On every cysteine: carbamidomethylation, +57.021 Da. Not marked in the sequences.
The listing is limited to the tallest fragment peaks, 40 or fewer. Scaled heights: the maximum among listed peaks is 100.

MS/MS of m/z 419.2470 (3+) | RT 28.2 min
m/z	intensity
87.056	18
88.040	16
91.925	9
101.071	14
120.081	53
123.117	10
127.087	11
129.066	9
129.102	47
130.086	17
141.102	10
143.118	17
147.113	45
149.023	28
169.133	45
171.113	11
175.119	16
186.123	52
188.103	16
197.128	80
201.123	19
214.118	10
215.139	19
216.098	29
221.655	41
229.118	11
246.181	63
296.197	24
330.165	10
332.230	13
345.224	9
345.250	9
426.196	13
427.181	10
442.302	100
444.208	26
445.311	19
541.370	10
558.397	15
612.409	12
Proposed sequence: NTLDISAVPVVK, 99%
Modified residues: none; Formula: C56H98N14O18; Monoisotopic mass: 1254.7184 Da; Error: +0.7 ppm; Explained intensity: 72%; Cleavages seen: 8 of 11; Protein: Phospho-2-dehydro-3-deoxyheptonate aldolase (Cthe_1795, A3DGD7); Taxon: Acetivibrio thermocellus; Observed mass: 1254.719 Da
Peaks accounted for:
a1 87.056
imm(D) 88.040
y1-H2O 129.102
y1-NH3 130.086
int AV-CO 143.118
y1 147.113
int VP-CO 169.133
int AV 171.113
a2 188.103
int VP 197.128
int IS 201.123
int TL 215.139
b2 216.098
y4^2 221.655
int LD 229.118
y2 246.181
int VPV 296.197
int TLD 330.165
y3 345.250
b4-H2O 426.196
b4-NH3 427.181
y4 442.302
b4 444.208
y5 541.370
y6 612.409

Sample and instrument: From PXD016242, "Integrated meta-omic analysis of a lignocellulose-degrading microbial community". Recorded for this sample: organism: SEM1b microbial consortium (Ruminiclostridium thermocellum, Coprothermobacter proteolyticus, Methanothermobacter thermautotrophicus and others); material: cells from culture; medium: spruce cellulose medium; time: 13 h. The proteins were cleaved with trypsin. Setup: Q Exactive, HCD.